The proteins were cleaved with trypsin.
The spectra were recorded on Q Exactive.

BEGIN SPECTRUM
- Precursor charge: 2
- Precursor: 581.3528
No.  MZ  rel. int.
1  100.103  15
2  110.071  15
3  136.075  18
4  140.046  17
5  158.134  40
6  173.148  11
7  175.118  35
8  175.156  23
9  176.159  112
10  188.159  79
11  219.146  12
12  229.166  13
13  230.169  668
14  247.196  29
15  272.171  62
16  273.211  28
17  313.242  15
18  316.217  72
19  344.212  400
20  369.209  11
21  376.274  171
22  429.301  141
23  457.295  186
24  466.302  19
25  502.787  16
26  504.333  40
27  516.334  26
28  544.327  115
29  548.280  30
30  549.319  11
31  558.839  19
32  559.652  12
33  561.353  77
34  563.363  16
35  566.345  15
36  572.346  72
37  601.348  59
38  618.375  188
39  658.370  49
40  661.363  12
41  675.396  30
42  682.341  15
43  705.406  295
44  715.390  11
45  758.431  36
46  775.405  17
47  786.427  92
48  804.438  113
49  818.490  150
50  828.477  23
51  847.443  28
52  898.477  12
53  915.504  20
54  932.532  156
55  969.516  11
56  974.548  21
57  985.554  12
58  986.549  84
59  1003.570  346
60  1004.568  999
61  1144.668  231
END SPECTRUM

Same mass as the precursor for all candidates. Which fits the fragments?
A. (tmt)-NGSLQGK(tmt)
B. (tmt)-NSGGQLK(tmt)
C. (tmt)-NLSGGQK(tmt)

Best fit: C
The b and y ions that match come to 6 for A, 4 for B and 12 for C.

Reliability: 99%
Peak identities: whole tag 230.169, a1 316.217, b1 344.212, y1 376.274, a2 429.301, b2 457.295, y2 504.333, a3 516.334, b3 544.327, y3 561.353, p-H2O++ 572.346, b4 601.348, y4 618.375, b5 658.370, y5 705.406, a6 758.431, b6 786.427, y6 818.490